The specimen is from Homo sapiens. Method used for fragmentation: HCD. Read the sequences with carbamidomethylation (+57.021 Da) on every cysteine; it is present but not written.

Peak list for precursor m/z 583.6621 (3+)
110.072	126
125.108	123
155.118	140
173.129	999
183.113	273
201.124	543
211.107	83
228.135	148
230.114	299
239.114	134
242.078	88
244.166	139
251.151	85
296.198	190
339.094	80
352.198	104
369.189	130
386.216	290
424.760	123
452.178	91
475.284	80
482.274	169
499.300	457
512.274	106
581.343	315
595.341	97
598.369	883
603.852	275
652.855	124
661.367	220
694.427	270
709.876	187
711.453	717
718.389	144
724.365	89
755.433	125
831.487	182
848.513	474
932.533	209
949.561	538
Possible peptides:
#1 LSLNN[Deamidated]GSITHLVIRPN (near certain, 98%)
Calculated mass: 1747.9581 Da; Protein match: Serine/threonine-protein phosphatase PGAM5, mitochondrial (PGAM5, Q96HS1); Protein positions: 252-267
Marked peaks:
110.072: imm(H)
173.129: a2
183.113: b2-H2O
201.124: b2
228.135: int LN
230.114: y2
239.114: int TH
251.151: int HL
296.198: b3-H2O
352.198: int ITH
369.189: y3-NH3
386.216: y3
424.760: y7++
475.284: y8++
482.274: y4-NH3
499.300: y4
581.343: y5-NH3
595.341: y11-NH3++
598.369: y5
603.852: y11++
652.855: y12-NH3++
661.367: y12++
694.427: y6-NH3
709.876: y13-NH3++
711.453: y6
718.389: y13++
831.487: y7-NH3
848.513: y7
932.533: y8-NH3
949.561: y8